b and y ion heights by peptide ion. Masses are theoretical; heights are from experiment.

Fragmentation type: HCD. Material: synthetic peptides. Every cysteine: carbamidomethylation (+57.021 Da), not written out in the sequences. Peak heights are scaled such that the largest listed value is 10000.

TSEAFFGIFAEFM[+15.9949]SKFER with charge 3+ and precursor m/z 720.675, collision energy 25
[
(175.119, 915) [y1]
(189.087, 4304) [b2]
(318.130, 1964) [b3]
(389.167, 2427) [b4]
(536.235, 1586) [b5]
(654.308, 3081) [y10(2+)]
(710.850, 945) [y11(2+)]
(739.361, 10000) [y12(2+)]
(812.895, 9609) [y13(2+)]
(813.392, 9497) [y6]
(886.429, 8564) [y14(2+)]
(921.948, 7363) [y15(2+)]
(986.469, 8184) [y16(2+)]
(1029.985, 1409) [y17(2+)]
]

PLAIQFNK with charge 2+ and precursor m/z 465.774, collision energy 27
[
(147.113, 586) [y1]
(211.144, 3657) [b2]
(261.156, 829) [y2]
(282.181, 2208) [b3]
(395.265, 566) [b4]
(408.224, 1266) [y3]
(417.248, 134) [y7(2+)]
(523.324, 564) [b5]
(536.283, 1260) [y4]
(649.367, 1841) [y5]
(670.392, 227) [b6]
(720.404, 10000) [y6]
(784.435, 139) [b7]
(833.488, 4492) [y7]
]

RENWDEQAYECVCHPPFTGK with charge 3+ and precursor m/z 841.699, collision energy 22
[
(204.134, 1621) [y2]
(305.182, 1744) [y3]
(392.211, 1250) [y7(2+)]
(479.704, 945) [b7(2+)]
(515.223, 2067) [b8(2+)]
(549.303, 939) [y5]
(601.776, 1002) [y10(2+)]
(646.356, 10000) [y6]
(666.297, 918) [y11(2+)]
(701.300, 1592) [b5]
(783.415, 2236) [y7]
(830.343, 1392) [b6]
(911.898, 1318) [y15(2+)]
(939.370, 7339) [b14(2+)]
(943.445, 2120) [y8]
(987.897, 1340) [b15(2+)]
(1029.438, 1831) [b8]
(1160.481, 1105) [b18(2+)]
(1202.545, 836) [y10]
(1321.544, 938) [b10]
]

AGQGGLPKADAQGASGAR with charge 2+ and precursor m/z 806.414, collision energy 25
[
(175.119, 308) [y1]
(257.124, 233) [b3]
(371.167, 222) [b5]
(484.251, 2275) [b6]
(518.268, 290) [y6]
(564.791, 2563) [y12(2+)]
(621.333, 248) [y13(2+)]
(678.355, 1318) [y15(2+)]
(717.364, 2340) [y8]
(742.384, 793) [y16(2+)]
(770.895, 287) [y17(2+)]
(780.436, 293) [b9]
(832.391, 1138) [y9]
(895.463, 1973) [b10]
(903.428, 1449) [y10]
(1031.523, 231) [y11]
(1128.576, 10000) [y12]
(1241.660, 207) [y13]
(1437.708, 208) [b17]
]

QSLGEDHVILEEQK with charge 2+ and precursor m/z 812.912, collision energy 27
[
(147.113, 3540) [y1]
(216.098, 2385) [b2]
(275.171, 7695) [y2]
(329.182, 1892) [b3]
(386.203, 4878) [b4]
(404.214, 5122) [y3]
(515.246, 1199) [b5]
(533.257, 7183) [y4]
(555.793, 2390) [y9(2+)]
(646.341, 10000) [y5]
(648.825, 3994) [y11(2+)]
(675.830, 768) [b12(2+)]
(705.367, 8696) [y12(2+)]
(739.860, 2461) [b13(2+)]
(748.883, 6226) [y13(2+)]
(759.425, 9321) [y6]
(767.332, 2446) [b7]
(858.493, 3337) [y7]
(866.400, 3740) [b8]
(979.484, 3232) [b9]
(995.552, 6890) [y8]
(1092.568, 2874) [b10]
(1110.579, 4795) [y9]
(1221.611, 2637) [b11]
(1239.622, 1982) [y10]
(1296.643, 6997) [y11]
(1350.654, 2917) [b12]
(1409.727, 2578) [y12]
]

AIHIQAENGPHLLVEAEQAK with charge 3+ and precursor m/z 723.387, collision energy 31
[
(147.113, 1961) [y1]
(185.128, 488) [b2]
(218.150, 2197) [y2]
(322.187, 10000) [b3]
(346.208, 1036) [y3]
(435.271, 1873) [b4]
(467.741, 271) [b9(2+)]
(475.251, 726) [y4]
(546.288, 1538) [y5]
(563.330, 783) [b5]
(584.797, 3859) [b11(2+)]
(617.843, 603) [y11(2+)]
(634.367, 414) [b6]
(641.339, 2038) [b12(2+)]
(646.354, 618) [y12(2+)]
(675.331, 1815) [y6]
(697.881, 1888) [b13(2+)]
(703.375, 1490) [y13(2+)]
(747.415, 1272) [b14(2+)]
(763.410, 451) [b7]
(767.897, 748) [y14(2+)]
(774.399, 2359) [y7]
(803.415, 2947) [y15(2+)]
(811.936, 1861) [b15(2+)]
(847.455, 1436) [b16(2+)]
(867.444, 4137) [y16(2+)]
(877.453, 283) [b8]
(887.483, 3484) [y8]
(911.976, 1120) [b17(2+)]
(923.987, 5717) [y17(2+)]
(934.474, 1024) [b9]
(976.005, 304) [b18(2+)]
(992.516, 1397) [y18(2+)]
(1000.567, 1870) [y9]
(1011.524, 241) [b19(2+)]
(1031.527, 139) [b10]
(1137.626, 372) [y10]
(1168.586, 224) [b11]
(1234.679, 372) [y11]
(1291.700, 418) [y12]
(1405.743, 227) [y13]
(1534.786, 171) [y14]
(1605.823, 182) [y15]
]

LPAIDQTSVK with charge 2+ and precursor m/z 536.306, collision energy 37
[
(147.113, 2175) [y1]
(211.144, 2163) [b2]
(246.181, 864) [y2]
(282.181, 2178) [b3]
(333.213, 1548) [y3]
(395.265, 179) [b4]
(395.719, 73) [y7(2+)]
(434.261, 1742) [y4]
(479.764, 6274) [y9(2+)]
(510.292, 177) [b5]
(562.320, 2188) [y5]
(638.351, 136) [b6]
(677.346, 5859) [y6]
(790.430, 7285) [y7]
(826.430, 67) [b8]
(861.468, 10000) [y8]
(958.520, 2549) [y9]
]

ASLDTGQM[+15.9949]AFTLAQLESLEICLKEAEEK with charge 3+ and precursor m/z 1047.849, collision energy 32
[
(147.113, 1581) [y1]
(159.076, 3315) [b2]
(272.160, 547) [b3]
(276.155, 3013) [y2]
(387.187, 5615) [b4]
(405.198, 1615) [y3]
(476.235, 3848) [y4]
(488.235, 2617) [b5]
(503.747, 1213) [y8(2+)]
(545.257, 936) [b6]
(560.289, 2018) [y9(2+)]
(605.278, 5527) [y5]
(624.811, 945) [y10(2+)]
(673.315, 1434) [b7]
(681.353, 680) [y11(2+)]
(724.869, 1499) [y12(2+)]
(733.373, 6152) [y6]
(789.390, 1642) [y13(2+)]
(820.351, 1522) [b8]
(845.932, 1769) [y14(2+)]
(846.457, 4834) [y7]
(891.388, 1334) [b9]
(909.961, 1243) [y15(2+)]
(945.480, 3586) [y16(2+)]
(1002.022, 2578) [y17(2+)]
(1006.487, 10000) [y8]
(1038.456, 955) [b10]
(1052.546, 4639) [y18(2+)]
(1119.571, 8110) [y9]
(1126.080, 3879) [y19(2+)]
(1139.504, 1165) [b11]
(1161.599, 3525) [y20(2+)]
(1235.116, 1447) [y21(2+)]
(1248.614, 9043) [y10]
(1327.656, 1172) [y23(2+)]
(1361.698, 3735) [y11]
(1378.180, 1063) [y24(2+)]
(1435.693, 697) [y25(2+)]
(1448.730, 9189) [y12]
(1577.773, 7671) [y13]
(1690.857, 4609) [y14]
(1818.915, 1276) [y15]
(1889.953, 2930) [y16]
]

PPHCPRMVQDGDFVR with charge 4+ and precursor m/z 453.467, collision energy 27
[
(175.119, 3914) [y1]
(211.132, 1803) [y3(2+)]
(268.645, 511) [y4(2+)]
(274.187, 6348) [y2]
(292.804, 537) [b7(3+)]
(368.513, 798) [b9(3+)]
(373.182, 542) [b6(2+)]
(406.855, 2561) [b10(3+)]
(421.256, 10000) [y3]
(438.702, 716) [b7(2+)]
(488.236, 8989) [b8(2+)]
(536.283, 5479) [y4]
(552.266, 4480) [b9(2+)]
(593.304, 3545) [y5]
(609.779, 3040) [b10(2+)]
(638.290, 2861) [b11(2+)]
(695.803, 3062) [b12(2+)]
(708.331, 2661) [y6]
]

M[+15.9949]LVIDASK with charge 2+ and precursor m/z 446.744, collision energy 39
[
(147.113, 6162) [y1]
(234.145, 10000) [y2]
(261.127, 3931) [b2]
(305.182, 9653) [y3]
(316.684, 23) [y6(2+)]
(360.195, 2908) [b3]
(420.209, 8154) [y4]
(473.279, 31) [b4]
(533.293, 5298) [y5]
(632.361, 3154) [y6]
(745.445, 487) [y7]
]

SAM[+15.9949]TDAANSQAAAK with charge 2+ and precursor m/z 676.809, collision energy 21
[
(147.113, 1256) [y1]
(218.150, 1937) [y2]
(289.187, 1543) [y3]
(306.112, 1591) [b3]
(360.224, 1206) [y4]
(407.159, 1395) [b4]
(522.186, 2832) [b5]
(575.315, 1599) [y6]
(593.224, 2090) [b6]
(597.775, 10000) [y12(2+)]
(664.261, 1436) [b7]
(689.358, 2264) [y7]
(760.395, 4932) [y8]
(831.432, 5044) [y9]
(946.459, 2607) [y10]
(1047.506, 4678) [y11]
(1135.468, 862) [b12]
]

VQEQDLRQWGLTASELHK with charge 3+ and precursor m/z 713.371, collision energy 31
[
(147.113, 944) [y1]
(228.134, 4353) [b2]
(284.172, 2096) [y2]
(357.177, 980) [b3]
(393.211, 425) [y7(2+)]
(397.256, 775) [y3]
(592.296, 144) [b9(2+)]
(600.262, 197) [b5]
(613.330, 1160) [y5]
(620.807, 1165) [b10(2+)]
(677.349, 138) [b11(2+)]
(684.367, 1562) [y6]
(713.383, 4175) [y12(2+)]
(769.926, 2671) [y13(2+)]
(785.415, 2571) [y7]
(827.439, 1780) [y14(2+)]
(869.448, 902) [b7]
(891.468, 3440) [y15(2+)]
(898.499, 652) [y8]
(955.521, 1659) [y9]
(955.990, 10000) [y16(2+)]
(996.500, 211) [b17(2+)]
(997.506, 983) [b8]
(1020.019, 1125) [y17(2+)]
(1141.600, 166) [y10]
(1183.585, 163) [b9]
(1240.607, 225) [b10]
]

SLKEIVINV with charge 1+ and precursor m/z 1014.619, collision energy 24
[
(329.218, 575) [b3]
(458.261, 999) [b4]
(571.345, 3296) [b5]
(670.413, 7603) [b6]
(783.497, 10000) [b7]
(814.503, 887) [y7]
(897.540, 3794) [b8]
]